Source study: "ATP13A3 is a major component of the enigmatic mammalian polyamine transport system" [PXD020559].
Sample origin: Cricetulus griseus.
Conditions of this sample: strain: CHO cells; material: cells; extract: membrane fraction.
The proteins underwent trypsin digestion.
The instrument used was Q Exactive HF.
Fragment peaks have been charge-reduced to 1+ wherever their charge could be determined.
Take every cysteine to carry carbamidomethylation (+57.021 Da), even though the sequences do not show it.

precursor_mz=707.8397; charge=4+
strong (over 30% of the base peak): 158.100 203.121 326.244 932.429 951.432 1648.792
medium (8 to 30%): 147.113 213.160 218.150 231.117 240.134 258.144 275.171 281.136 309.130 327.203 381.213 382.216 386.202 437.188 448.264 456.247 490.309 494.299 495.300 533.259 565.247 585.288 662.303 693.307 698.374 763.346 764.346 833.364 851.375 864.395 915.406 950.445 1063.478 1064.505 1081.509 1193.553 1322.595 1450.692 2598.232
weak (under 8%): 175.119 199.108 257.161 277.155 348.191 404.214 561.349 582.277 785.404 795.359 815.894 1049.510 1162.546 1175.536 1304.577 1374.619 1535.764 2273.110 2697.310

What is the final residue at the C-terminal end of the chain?
It is lysine (K).

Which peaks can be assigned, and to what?
y1 147.11
y2 275.17
y3 404.21
y4 533.26
y5 662.30
y6 763.35
y7 864.40
y8 951.43
y9 1064.51
y10 1193.55
y11 1322.60
y12 1450.69
y14 1648.79
y25 2598.23
y26 2697.31
b2 231.12
b9 795.36
y2-H2O 257.16
y2-NH3 258.14
y3-H2O 386.20
y10-H2O 1175.54
y11-H2O 1304.58
y14-H2O++ 815.89
b12-H2O 1063.48
b13-H2O 1162.55
a2 203.12
int(PT) 199.11
int(GGGH) 309.13
int(PTK) 327.20
int(PTKE) 456.25
int(PTKEE) 585.29
int(PTKEEL) 698.37

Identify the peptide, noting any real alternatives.
1. MVGGGHQGAQASVPTKEELSTTEEEQK (99%)

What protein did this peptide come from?
protein-tyrosine-phosphatase (H671_6g15482, A0A061I2I6), residues 500 to 526 (not unique: other genes encoding it, 2).

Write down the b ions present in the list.
b2 and b9.

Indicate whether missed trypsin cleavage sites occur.
Number missed: 1, directly after K16.